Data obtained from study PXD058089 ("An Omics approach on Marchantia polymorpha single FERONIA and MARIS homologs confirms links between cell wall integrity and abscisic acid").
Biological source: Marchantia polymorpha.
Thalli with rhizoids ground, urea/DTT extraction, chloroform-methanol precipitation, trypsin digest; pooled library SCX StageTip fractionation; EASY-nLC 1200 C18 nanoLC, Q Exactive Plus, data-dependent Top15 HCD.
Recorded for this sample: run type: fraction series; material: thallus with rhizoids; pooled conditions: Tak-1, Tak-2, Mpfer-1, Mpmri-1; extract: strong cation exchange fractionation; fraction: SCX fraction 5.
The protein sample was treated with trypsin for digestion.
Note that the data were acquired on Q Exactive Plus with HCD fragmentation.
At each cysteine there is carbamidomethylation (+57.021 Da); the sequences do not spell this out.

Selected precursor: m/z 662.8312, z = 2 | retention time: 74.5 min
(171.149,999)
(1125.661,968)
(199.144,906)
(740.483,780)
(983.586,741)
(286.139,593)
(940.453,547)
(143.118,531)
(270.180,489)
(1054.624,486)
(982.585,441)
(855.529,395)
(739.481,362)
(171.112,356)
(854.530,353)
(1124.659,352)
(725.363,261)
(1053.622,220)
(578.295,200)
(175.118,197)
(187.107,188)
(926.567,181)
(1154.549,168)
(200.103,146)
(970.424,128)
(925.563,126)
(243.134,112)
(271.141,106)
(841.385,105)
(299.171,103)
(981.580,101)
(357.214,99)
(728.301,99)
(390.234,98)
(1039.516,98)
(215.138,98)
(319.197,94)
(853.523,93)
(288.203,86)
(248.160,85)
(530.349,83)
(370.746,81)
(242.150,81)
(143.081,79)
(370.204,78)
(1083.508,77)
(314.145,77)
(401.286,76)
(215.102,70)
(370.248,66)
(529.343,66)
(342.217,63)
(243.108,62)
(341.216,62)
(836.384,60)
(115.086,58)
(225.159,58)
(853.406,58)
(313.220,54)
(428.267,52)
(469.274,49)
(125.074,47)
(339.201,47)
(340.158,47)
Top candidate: GIDVSQFGMAATK, 99%
Precursor error: -1.1 ppm
Explained intensity: 22%
Backbone bonds with an ion: 8 of 12
Protein: C-CAP/cofactor C-like domain-containing protein (AXG93_613s1030, A0A176VNS2)
Protein positions: 238-250
Taxon: Marchantia polymorpha
Order not shown by the fragments: G1-I2, S5-Q6, G8-M9, T12-K13
Identified fragments:
(171.149,999) <n/a>
(1125.661,968) <n/a>
(199.144,906) <n/a>
(740.483,780) <n/a>
(983.586,741) <n/a>
(286.139,593) <b3>
(940.453,547) <y9>
(143.118,531) <a2>
(270.180,489) <n/a>
(1054.624,486) <n/a>
(982.585,441) <n/a>
(855.529,395) <n/a>
(739.481,362) <n/a>
(171.112,356) <b2>
(854.530,353) <n/a>
(1124.659,352) <n/a>
(725.363,261) <y7>
(1053.622,220) <n/a>
(578.295,200) <y6>
(175.118,197) <n/a>
(187.107,188) <n/a>
(926.567,181) <n/a>
(1154.549,168) <y11>
(200.103,146) <n/a>
(970.424,128) <n/a>
(925.563,126) <n/a>
(243.134,112) <n/a>
(271.141,106) <n/a>
(841.385,105) <n/a>
(299.171,103) <n/a>
(981.580,101) <n/a>
(357.214,99) <n/a>
(728.301,99) <n/a>
(390.234,98) <y4>
(1039.516,98) <y10>
(215.138,98) <n/a>
(319.197,94) <y3>
(853.523,93) <n/a>
(288.203,86) <n/a>
(248.160,85) <y2>
(530.349,83) <n/a>
(370.746,81) <n/a>
(242.150,81) <n/a>
(143.081,79) <n/a>
(370.204,78) <n/a>
(1083.508,77) <n/a>
(314.145,77) <n/a>
(401.286,76) <n/a>
(215.102,70) <n/a>
(370.248,66) <n/a>
(529.343,66) <n/a>
(342.217,63) <n/a>
(243.108,62) <n/a>
(341.216,62) <n/a>
(836.384,60) <n/a>
(115.086,58) <n/a>
(225.159,58) <n/a>
(853.406,58) <n/a>
(313.220,54) <n/a>
(428.267,52) <n/a>
(469.274,49) <n/a>
(125.074,47) <n/a>
(339.201,47) <n/a>
(340.158,47) <n/a>
Probably co-isolated: VVAAGANPIQIIR [z=2] - y1 = 175.118 | b2 = 199.144 | b3 = 270.180 | y2 = 288.203 | b4 = 341.216 | y3 = 401.286 | b6 = 469.274 | y4 = 529.343 | y6 = 739.481 | y7 = 853.523 | y9 = 981.580